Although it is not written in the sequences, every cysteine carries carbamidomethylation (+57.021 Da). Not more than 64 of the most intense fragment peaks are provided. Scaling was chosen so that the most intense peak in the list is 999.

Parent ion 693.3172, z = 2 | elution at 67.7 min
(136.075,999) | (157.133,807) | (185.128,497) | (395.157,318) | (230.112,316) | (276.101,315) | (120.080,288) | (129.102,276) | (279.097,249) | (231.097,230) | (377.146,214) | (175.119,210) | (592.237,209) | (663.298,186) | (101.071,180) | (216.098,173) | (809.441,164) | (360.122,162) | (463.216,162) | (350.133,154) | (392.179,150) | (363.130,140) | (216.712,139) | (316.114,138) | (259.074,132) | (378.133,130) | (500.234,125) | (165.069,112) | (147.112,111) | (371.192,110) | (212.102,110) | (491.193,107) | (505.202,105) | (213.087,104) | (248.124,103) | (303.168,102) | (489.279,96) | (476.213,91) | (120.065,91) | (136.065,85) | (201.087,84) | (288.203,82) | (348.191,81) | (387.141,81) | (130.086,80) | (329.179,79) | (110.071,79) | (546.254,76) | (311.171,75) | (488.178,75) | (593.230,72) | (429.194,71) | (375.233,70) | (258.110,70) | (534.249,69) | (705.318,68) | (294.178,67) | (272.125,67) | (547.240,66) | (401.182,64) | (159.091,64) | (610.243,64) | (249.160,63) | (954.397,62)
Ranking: {"ALYDAELSQM(+15.99)QT": "99%"}
Monoisotopic mass: 1384.6180 Da; Backbone bonds with an ion: 8 of 11; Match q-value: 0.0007; Observed mass: 1384.620 Da; Peptide ends: one end was not made by the enzyme; Residues the ladder does not order: A1-L2, A5-E6, S8-Q9
Fragment matches:
ion	m/z
y1	120.065
y2	248.124
y3	395.157
y5	610.243
b2	185.128
b3	348.191
b4	463.216
b6	663.298
y2-H2O	230.112
y2-NH3	231.097
y3-H2O	377.146
y3-NH3	378.133
y4-H2O	505.202
y5-CH4SO	546.254
y5-H2O	592.237
y6-H2O	705.318
a2	157.133
int(AE)	201.087
int(SQ)	216.098
int(QM(+15.99))	276.101
int(YD)	279.097
int(LSQ-H2O)	311.171
int(DAE)	316.114
int(LSQ)	329.179
int(YDA)	350.133
int(SQM(+15.99))	363.130
int(LYD)	392.179
int(DAEL)	429.194
int(SQM(+15.99)Q)	491.193
immonium Q	101.071
immonium Y	136.075

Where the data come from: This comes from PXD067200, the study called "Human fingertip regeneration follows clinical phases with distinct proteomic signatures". The sample was sourced from Homo sapiens. The protein sample was treated with trypsin for digestion. Note that the instrument was Q Exactive HF.